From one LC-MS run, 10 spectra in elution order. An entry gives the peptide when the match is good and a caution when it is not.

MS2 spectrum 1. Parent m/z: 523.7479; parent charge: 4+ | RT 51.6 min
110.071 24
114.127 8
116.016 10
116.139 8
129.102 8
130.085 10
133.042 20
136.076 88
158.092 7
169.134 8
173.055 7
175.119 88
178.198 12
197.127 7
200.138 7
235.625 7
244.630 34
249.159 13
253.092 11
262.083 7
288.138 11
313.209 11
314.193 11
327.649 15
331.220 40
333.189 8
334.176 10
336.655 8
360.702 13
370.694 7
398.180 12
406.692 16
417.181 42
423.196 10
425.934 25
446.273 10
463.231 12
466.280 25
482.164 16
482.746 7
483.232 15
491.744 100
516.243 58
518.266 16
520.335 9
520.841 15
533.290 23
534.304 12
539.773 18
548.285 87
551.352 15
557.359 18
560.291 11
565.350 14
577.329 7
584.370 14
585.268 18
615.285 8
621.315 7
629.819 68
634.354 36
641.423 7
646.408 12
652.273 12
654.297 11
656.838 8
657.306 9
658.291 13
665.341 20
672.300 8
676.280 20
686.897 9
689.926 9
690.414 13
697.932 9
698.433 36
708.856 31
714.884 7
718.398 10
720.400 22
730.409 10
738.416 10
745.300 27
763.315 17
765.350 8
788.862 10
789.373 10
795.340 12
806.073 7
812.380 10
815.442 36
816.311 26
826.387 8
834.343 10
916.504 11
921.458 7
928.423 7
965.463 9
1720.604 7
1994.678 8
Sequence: (+28.03)-VC(+57.02)EVC(+57.02)SAYLGLHDNDRR - 90%
Peak labels: H immonium at 110.071 | C(cam) immonium at 133.042 | Y immonium at 136.076 | y1-NH3+ at 158.092 | y1+ at 175.119 | int HD at 253.092 | b2+ at 288.138 | y2-H2O+ at 313.209 | y2-NH3+ at 314.193 | y2+ at 331.220 | int YLG at 334.176 | y6-NH3++ at 398.180 | y6++ at 406.692 | b3+ at 417.181 | int GLHD at 423.196 | y7++ at 463.231 | int HDND at 482.164 | y8-H2O++ at 482.746 | y8-NH3++ at 483.232 | y8++ at 491.744 | b4+ at 516.243 | y9-NH3++ at 539.773 | y9++ at 548.285 | y4+ at 560.291 | y10-NH3++ at 621.315 | y10++ at 629.819 | y5-H2O+ at 657.306 | y5-NH3+ at 658.291 | y11++ at 665.341 | b5+ at 676.280 | y12++ at 708.856 | b6-H2O+ at 745.300 | b6+ at 763.315 | y13++ at 788.862 | y6-NH3+ at 795.340 | y6+ at 812.380 | b7+ at 834.343 | y8-NH3+ at 965.463

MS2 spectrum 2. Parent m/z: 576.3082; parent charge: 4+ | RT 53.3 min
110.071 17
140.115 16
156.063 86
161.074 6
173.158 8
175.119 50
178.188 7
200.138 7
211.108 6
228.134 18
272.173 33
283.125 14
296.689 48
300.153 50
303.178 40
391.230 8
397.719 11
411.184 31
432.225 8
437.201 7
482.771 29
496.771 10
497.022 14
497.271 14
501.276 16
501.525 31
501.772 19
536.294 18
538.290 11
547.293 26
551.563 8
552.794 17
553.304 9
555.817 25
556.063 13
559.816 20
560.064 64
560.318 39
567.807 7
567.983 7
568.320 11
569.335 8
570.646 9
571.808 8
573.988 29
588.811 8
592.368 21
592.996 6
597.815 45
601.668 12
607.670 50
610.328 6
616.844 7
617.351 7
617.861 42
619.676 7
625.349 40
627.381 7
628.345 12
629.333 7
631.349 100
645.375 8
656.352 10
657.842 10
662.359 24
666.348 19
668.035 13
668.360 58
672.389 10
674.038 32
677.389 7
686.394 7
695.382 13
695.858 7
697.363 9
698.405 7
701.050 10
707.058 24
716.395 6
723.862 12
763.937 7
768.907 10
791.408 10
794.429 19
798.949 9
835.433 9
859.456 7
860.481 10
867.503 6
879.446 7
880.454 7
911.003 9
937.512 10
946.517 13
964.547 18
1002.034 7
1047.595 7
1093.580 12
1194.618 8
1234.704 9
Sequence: not identified

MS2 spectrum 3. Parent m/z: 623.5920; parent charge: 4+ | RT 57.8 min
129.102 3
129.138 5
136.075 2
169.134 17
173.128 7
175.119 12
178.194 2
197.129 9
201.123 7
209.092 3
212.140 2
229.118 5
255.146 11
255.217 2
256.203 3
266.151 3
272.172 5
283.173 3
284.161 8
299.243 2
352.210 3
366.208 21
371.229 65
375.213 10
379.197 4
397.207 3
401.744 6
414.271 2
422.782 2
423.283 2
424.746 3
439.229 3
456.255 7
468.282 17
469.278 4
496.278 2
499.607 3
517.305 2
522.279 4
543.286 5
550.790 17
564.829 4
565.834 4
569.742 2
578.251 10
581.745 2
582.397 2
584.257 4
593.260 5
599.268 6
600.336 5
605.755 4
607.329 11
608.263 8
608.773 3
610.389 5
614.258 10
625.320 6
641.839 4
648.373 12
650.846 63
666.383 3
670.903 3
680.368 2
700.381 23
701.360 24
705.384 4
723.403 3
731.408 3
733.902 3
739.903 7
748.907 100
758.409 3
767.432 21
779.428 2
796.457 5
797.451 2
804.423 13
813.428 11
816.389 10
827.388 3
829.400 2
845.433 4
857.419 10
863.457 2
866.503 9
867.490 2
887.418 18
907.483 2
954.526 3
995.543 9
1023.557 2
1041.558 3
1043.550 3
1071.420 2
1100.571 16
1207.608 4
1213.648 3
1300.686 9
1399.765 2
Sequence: K(+28.03)VDPPTTVEPVSLGK(+28.03)ADSASPSPR - 80%
Peak labels: a1+ at 129.138 | int PV-CO at 169.134 | int TV-CO at 173.128 | y1+ at 175.119 | int PV at 197.129 | int TV at 201.123 | int VE at 229.118 | y2-NH3+ at 255.146 | b2+ at 256.203 | int PVS-H2O at 266.151 | y2+ at 272.172 | b5++ at 283.173 | int PVS at 284.161 | b3+ at 371.229 | b7-H2O++ at 375.213 | int PPTT at 397.207 | int SLGK(+28.03) at 414.271 | b8-H2O++ at 424.746 | y4-NH3+ at 439.229 | y4+ at 456.255 | b4+ at 468.282 | int PPTTV at 496.278 | y15+++ at 499.607 | y10++ at 522.279 | y5+ at 543.286 | y11++ at 550.790 | y12++ at 607.329 | int PVSLGK(+28.03) at 610.389 | int PPTTVE at 625.320 | y13-H2O++ at 641.839 | b6-H2O+ at 648.373 | y13++ at 650.846 | b6+ at 666.383 | y14++ at 700.381 | y7+ at 701.360 | y15-H2O++ at 739.903 | y15++ at 748.907 | b7+ at 767.432 | y16-H2O++ at 804.423 | y16++ at 813.428 | y8+ at 816.389 | b8+ at 866.503 | y9+ at 887.418 | b9+ at 995.543 | y10+ at 1043.550 | y11+ at 1100.571 | y12+ at 1213.648 | y13+ at 1300.686 | y14+ at 1399.765

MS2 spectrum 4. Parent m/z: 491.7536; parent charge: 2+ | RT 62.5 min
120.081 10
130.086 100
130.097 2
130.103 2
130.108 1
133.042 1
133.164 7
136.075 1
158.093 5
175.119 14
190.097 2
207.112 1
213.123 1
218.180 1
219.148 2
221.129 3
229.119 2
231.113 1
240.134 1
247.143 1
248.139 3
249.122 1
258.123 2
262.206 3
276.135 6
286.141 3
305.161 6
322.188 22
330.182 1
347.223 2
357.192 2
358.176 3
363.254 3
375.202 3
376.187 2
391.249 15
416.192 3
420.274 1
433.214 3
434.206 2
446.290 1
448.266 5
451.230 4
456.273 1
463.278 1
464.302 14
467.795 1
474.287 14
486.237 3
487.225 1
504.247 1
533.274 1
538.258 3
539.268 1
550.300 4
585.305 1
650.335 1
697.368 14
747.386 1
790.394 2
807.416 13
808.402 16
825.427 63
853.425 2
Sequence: (+28.03)-EQFVEFR - 90%
Peak labels: F immonium at 120.081 | a1+ at 130.086 | y1-NH3+ at 158.093 | y1+ at 175.119 | int FV-CO at 219.148 | int VE at 229.119 | int FV at 247.143 | int QF-CO at 248.139 | int QF at 276.135 | b2+ at 286.141 | y2-NH3+ at 305.161 | y2+ at 322.188 | int FVE-H2O at 358.176 | int QFV at 375.202 | int FVE at 376.187 | b3+ at 433.214 | y3-NH3+ at 434.206 | y3+ at 451.230 | int QFVE at 504.247 | y4-NH3+ at 533.274 | y4+ at 550.300 | y5+ at 697.368 | y6-H2O+ at 807.416 | y6+ at 825.427

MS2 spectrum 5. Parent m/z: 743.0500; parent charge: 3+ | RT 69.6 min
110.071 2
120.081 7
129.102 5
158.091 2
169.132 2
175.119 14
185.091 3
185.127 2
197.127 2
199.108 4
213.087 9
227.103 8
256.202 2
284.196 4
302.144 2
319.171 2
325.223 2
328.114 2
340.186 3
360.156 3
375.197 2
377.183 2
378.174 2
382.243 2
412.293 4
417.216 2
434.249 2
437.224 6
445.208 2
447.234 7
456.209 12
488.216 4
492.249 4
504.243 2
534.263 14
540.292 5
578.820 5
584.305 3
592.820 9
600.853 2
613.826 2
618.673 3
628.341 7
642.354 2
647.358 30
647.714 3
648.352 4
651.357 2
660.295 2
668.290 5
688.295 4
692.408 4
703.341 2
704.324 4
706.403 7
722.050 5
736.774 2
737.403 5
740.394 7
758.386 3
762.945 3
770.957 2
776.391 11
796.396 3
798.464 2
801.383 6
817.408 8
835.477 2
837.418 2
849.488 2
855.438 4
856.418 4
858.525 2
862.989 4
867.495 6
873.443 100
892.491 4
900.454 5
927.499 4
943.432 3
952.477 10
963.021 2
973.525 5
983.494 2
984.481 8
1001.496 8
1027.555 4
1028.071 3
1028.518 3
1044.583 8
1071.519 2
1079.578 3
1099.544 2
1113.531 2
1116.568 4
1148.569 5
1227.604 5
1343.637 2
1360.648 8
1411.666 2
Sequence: unknown

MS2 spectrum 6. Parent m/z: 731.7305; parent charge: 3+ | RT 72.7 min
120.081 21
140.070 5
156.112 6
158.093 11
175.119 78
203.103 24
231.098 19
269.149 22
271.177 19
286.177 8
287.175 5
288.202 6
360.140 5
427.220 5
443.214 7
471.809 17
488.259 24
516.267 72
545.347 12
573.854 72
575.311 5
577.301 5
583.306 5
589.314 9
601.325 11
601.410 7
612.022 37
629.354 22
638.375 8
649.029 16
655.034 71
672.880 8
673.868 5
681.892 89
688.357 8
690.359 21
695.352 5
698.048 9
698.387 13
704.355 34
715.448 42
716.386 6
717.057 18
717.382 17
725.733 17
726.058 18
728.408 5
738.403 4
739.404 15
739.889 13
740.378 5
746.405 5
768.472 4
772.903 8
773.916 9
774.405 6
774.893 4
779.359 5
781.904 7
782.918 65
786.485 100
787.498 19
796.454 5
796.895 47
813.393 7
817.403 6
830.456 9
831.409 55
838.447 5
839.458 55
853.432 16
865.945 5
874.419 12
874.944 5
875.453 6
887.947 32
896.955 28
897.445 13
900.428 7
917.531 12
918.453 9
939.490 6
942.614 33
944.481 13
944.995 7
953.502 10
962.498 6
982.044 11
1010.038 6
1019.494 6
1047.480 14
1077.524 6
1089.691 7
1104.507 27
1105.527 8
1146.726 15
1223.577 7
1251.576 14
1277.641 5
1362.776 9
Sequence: TEEK(+28.03)ISDSEGFK(+28.03)ANLSLLR - 90%
Peak labels: F immonium at 120.081 | y1-NH3+ at 158.093 | y1+ at 175.119 | a2+ at 203.103 | b2+ at 231.098 | y2-NH3+ at 271.177 | int EK(+28.03) at 286.177 | y2+ at 288.202 | b3+ at 360.140 | y8++ at 471.809 | b4+ at 516.267 | y9++ at 545.347 | y10++ at 573.854 | y5+ at 601.410 | y16+++ at 612.022 | b5+ at 629.354 | y11++ at 638.375 | y17+++ at 655.034 | y12-H2O++ at 672.880 | y12++ at 681.892 | b12-H2O++ at 695.352 | y18+++ at 698.048 | y18+++ isotope at 698.387 | b12++ at 704.355 | y6+ at 715.448 | b6+ at 716.386 | parent-H2O+++ at 725.733 | parent-NH3+++ at 726.058 | y13++ at 739.404 | y7-H2O+ at 768.472 | y14-H2O++ at 773.916 | y14-NH3++ at 774.405 | y14++ at 782.918 | y7+ at 786.485 | b14++ at 796.895 | b7-H2O+ at 813.393 | y15-H2O++ at 830.456 | b7+ at 831.409 | y15++ at 839.458 | b15++ at 853.432 | b16-H2O++ at 887.947 | b16++ at 896.955 | b8-H2O+ at 900.428 | y16++ at 917.531 | b8+ at 918.453 | y8+ at 942.614 | b17-H2O++ at 944.481 | b17++ at 953.502 | y17++ at 982.044 | b18++ at 1010.038 | a9+ at 1019.494 | b9+ at 1047.480 | y9+ at 1089.691 | b10+ at 1104.507 | a11+ at 1223.577 | b11+ at 1251.576 | y12+ at 1362.776

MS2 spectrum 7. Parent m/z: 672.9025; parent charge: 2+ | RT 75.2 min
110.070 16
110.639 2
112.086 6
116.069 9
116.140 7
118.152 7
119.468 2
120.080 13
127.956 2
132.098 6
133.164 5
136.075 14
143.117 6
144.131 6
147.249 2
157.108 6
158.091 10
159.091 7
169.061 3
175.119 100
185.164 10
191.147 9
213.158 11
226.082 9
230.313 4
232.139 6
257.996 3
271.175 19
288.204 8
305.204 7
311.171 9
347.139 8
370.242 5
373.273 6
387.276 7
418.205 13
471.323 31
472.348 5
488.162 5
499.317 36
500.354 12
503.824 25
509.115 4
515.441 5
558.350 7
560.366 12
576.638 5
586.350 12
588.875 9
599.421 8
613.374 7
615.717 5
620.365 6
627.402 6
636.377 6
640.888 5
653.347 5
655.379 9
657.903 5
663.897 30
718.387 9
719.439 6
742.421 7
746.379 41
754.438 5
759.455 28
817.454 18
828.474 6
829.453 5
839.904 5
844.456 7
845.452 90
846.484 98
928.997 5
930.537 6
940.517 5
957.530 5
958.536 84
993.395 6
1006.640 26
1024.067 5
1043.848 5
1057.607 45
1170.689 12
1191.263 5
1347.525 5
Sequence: (+32.06)-ASGLQPC(+57.02)VIVIR - 90%
Peak labels: R-NH3 immonium at 112.086 | y1-H2O+ at 157.108 | y1-NH3+ at 158.091 | y1+ at 175.119 | int VI-CO at 185.164 | int VI at 213.158 | y2-NH3+ at 271.175 | y2+ at 288.204 | y3-NH3+ at 370.242 | y3+ at 387.276 | y4+ at 500.354 | b6+ at 586.350 | y5+ at 599.421 | parent-H2O++ at 663.897 | a7+ at 718.387 | y6-NH3+ at 742.421 | b7+ at 746.379 | y6+ at 759.455 | a8+ at 817.454 | b8+ at 845.452 | a9+ at 930.537 | b9-H2O+ at 940.517 | b9+ at 958.536 | b10+ at 1057.607 | b11+ at 1170.689

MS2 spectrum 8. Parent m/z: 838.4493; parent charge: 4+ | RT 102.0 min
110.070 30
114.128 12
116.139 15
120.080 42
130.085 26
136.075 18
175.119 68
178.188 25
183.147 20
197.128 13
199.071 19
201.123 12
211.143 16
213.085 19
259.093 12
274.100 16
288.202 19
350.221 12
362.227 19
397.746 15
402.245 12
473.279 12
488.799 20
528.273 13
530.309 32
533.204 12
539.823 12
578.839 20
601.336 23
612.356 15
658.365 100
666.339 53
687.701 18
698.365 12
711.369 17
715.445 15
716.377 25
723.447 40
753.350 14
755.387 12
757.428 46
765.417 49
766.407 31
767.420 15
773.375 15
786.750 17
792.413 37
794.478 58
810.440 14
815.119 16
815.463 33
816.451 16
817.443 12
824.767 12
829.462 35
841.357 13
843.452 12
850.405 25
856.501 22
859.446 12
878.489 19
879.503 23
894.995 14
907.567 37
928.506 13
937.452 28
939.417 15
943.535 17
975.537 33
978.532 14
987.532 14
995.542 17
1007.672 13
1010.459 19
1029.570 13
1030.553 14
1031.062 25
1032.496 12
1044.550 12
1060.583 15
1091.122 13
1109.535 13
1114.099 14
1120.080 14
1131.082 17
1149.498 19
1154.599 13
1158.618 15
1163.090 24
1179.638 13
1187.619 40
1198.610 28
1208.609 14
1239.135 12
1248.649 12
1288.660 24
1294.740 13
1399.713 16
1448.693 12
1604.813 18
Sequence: (+32.06)-ASAK(+32.06)VSDAISTQYPVVDHEFDAVVVGAGGAGLR - 40%
Peak labels: H immonium at 110.070 | F immonium at 120.080 | Y immonium at 136.075 | y1+ at 175.119 | int SDA at 274.100 | y2+ at 288.202 | b7++ at 362.227 | b8++ at 397.746 | y5+ at 473.279 | b10-H2O++ at 488.799 | y6+ at 530.309 | b11-NH3++ at 539.823 | y7+ at 601.336 | b12++ at 612.356 | y8+ at 658.365 | b7+ at 723.447 | y9+ at 757.428 | b8+ at 794.478 | y10+ at 856.501 | b9+ at 907.567 | y30+++ at 1030.553 | b21-NH3++ at 1154.599 | b21++ at 1163.090 | b22++ at 1198.610 | b23-H2O++ at 1239.135 | b24-H2O++ at 1288.660 | y15-H2O+ at 1399.713

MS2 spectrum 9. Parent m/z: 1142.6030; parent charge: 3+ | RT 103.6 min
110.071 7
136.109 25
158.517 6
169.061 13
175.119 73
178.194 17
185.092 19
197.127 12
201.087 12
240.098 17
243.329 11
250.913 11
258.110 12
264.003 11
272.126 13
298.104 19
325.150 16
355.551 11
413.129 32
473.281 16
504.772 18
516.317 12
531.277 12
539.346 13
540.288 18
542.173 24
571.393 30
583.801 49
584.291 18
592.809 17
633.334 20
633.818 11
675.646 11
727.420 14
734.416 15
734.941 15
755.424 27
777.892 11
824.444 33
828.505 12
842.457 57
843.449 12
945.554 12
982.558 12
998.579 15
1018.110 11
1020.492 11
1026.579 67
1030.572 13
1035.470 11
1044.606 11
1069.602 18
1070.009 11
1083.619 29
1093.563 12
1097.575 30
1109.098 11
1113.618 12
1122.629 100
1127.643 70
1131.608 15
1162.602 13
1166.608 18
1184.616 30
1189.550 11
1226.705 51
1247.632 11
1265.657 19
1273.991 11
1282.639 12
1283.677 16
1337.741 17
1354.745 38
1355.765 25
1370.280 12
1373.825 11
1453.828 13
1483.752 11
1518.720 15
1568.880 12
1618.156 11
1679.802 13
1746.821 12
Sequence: (+32.06)-MK(+32.06)GSASESPSASVAEATTTDVQVTPTALLQLDR - 90%
Peak labels: a1+ at 136.109 | y1+ at 175.119 | int SP at 185.092 | int AE at 201.087 | int SPS at 272.126 | b10-H2O++ at 504.772 | b5+ at 539.346 | b11-H2O++ at 540.288 | b12-H2O++ at 583.801 | b12-NH3++ at 584.291 | b12++ at 592.809 | b13-H2O++ at 633.334 | b13-NH3++ at 633.818 | y13++ at 727.420 | b7+ at 755.424 | b16++ at 777.892 | b8-H2O+ at 824.444 | y7+ at 828.505 | b8+ at 842.457 | y9+ at 1026.579 | b11+ at 1097.575 | y10+ at 1127.643 | b12-H2O+ at 1166.608 | b12+ at 1184.616 | y11+ at 1226.705 | b13-H2O+ at 1265.657 | b13+ at 1283.677 | y12-NH3+ at 1337.741 | y12+ at 1354.745 | y13+ at 1453.828 | b15+ at 1483.752 | y14+ at 1568.880

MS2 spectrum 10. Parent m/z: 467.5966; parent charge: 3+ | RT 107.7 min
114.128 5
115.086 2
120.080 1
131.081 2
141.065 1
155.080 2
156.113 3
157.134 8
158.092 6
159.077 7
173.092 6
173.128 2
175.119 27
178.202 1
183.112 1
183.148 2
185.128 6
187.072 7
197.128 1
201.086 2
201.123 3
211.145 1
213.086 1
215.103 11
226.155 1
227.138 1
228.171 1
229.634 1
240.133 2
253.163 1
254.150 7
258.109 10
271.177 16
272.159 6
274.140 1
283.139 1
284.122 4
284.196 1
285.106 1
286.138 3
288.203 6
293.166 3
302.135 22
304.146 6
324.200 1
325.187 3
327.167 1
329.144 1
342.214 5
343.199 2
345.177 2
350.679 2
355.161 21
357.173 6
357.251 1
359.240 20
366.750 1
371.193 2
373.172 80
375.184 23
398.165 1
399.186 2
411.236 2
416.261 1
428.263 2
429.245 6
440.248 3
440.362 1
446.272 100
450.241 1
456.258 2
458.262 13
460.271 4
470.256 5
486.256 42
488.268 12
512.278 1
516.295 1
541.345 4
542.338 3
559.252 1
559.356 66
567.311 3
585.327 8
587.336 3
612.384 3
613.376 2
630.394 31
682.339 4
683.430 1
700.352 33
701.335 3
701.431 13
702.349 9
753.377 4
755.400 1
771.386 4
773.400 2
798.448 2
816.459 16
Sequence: TGE(+14.02)AIVDAALSALR - 85%
Peak labels: a2+ at 131.081 | b2-H2O+ at 141.065 | int AI-CO at 157.134 | y1-NH3+ at 158.092 | b2+ at 159.077 | int GE(+14.02)-CO at 173.092 | int LS-CO at 173.128 | y1+ at 175.119 | int LS-H2O at 183.112 | int AI at 185.128 | int DA at 187.072 | int GE(+14.02) at 201.086 | int LS at 201.123 | int E(+14.02)A at 215.103 | int ALS-H2O at 254.150 | int DAA at 258.109 | y2-NH3+ at 271.177 | int ALS at 272.159 | a3+ at 274.140 | b3-H2O+ at 284.122 | int AIV at 284.196 | int VDA at 286.138 | y2+ at 288.203 | b3+ at 302.135 | y3-NH3+ at 342.214 | int AALS at 343.199 | a4+ at 345.177 | b4-H2O+ at 355.161 | y3+ at 359.240 | int DAAL at 371.193 | b4+ at 373.172 | y4-H2O+ at 428.263 | y4-NH3+ at 429.245 | y4+ at 446.272 | y9++ at 458.262 | b5+ at 486.256 | y5-H2O+ at 541.345 | y5+ at 559.356 | b6-H2O+ at 567.311 | b6+ at 585.327 | y6-H2O+ at 612.384 | y6+ at 630.394 | b7-H2O+ at 682.339 | b7+ at 700.352 | y7+ at 701.431 | b8-H2O+ at 753.377 | b8+ at 771.386 | y8-H2O+ at 798.448 | y8+ at 816.459

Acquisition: Source organism: Mus musculus. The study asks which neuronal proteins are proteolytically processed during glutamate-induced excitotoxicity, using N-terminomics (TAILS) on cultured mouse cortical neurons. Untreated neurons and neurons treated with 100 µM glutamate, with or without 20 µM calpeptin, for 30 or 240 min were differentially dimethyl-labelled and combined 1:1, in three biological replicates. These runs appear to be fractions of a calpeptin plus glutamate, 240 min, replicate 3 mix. Enzyme used for proteolysis: trypsin. How were the spectra acquired? On LTQ Orbitrap, using HCD.